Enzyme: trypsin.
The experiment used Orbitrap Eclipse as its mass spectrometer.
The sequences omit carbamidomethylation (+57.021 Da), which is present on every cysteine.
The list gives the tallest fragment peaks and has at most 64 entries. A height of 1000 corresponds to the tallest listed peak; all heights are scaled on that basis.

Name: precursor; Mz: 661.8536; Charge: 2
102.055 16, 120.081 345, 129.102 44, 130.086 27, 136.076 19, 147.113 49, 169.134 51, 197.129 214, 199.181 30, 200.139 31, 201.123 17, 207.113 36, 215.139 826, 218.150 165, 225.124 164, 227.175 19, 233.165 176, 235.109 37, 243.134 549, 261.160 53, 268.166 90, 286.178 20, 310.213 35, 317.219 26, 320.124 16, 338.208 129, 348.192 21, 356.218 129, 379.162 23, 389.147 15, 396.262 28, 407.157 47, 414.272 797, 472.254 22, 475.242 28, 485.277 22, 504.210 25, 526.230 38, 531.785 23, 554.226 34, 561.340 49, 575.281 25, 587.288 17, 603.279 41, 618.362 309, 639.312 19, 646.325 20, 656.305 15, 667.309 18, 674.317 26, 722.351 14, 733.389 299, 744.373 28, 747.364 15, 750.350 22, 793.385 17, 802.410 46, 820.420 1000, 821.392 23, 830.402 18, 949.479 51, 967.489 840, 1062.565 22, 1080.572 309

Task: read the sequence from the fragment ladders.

Precursor record: m/z 661.8536 | charge 2+ | neutral mass 1321.693 Da.

y series (read from the C-terminus; start 19.018, water plus a proton):
y1 147.113: +128.095 = K
y2 218.150: +71.037 = A
y3 317.219: +99.069 = V
y4 414.272: +97.053 = P
y5 561.340: +147.068 = F
y6 618.362: +57.022 = G
y7 733.389: +115.027 = D
y8 820.420: +87.031 = S
y9 967.489: +147.069 = F
y10 1080.572: +113.083 = L/I
Subtract the last y ion from the whole peptide (MH+): 242.13 = a gap that may be E + L/I, or K + N (this step gives no order)

Series: b; read from: N-terminus; start: a proton (1.007):
b2 243.134: +242.127 = a gap that may be E + L/I, or K + N (this step gives no order)
b3 356.218: +113.084 = L/I

Result: <gap 242.127>LFSDGFPVAK, incomplete where a mass is shown. Read L as L or I.

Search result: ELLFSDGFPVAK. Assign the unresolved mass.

242.127: EL, 242.127 by calculation
Calculated mass 1321.692 Da; observed 1321.693 Da.

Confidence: near certain
Peaks accounted for:
102.06	a1
120.08	imm(F)
129.10	y1-H2O
130.09	y1-NH3
147.11	y1
169.13	PV-CO internal
197.13	PV internal
199.18	LL-CO internal
200.14	y2-H2O
201.12	y2-NH3
207.11	FS-CO internal
215.14	a2
218.15	y2
225.12	b2-H2O
227.18	LL internal
233.17	LF-CO internal
235.11	FS internal
243.13	b2
261.16	LF internal
268.17	PVA internal
317.22	y3
320.12	DGF internal
338.21	b3-H2O
348.19	LFS internal
356.22	b3
396.26	y4-H2O
407.16	FSDG internal
414.27	y4
475.24	y9-H2O(2+)
485.28	b4-H2O
531.79	y10-H2O(2+)
561.34	y5
618.36	y6
733.39	y7
802.41	y8-H2O
820.42	y8
949.48	y9-H2O
967.49	y9
1062.57	y10-H2O
1080.57	y10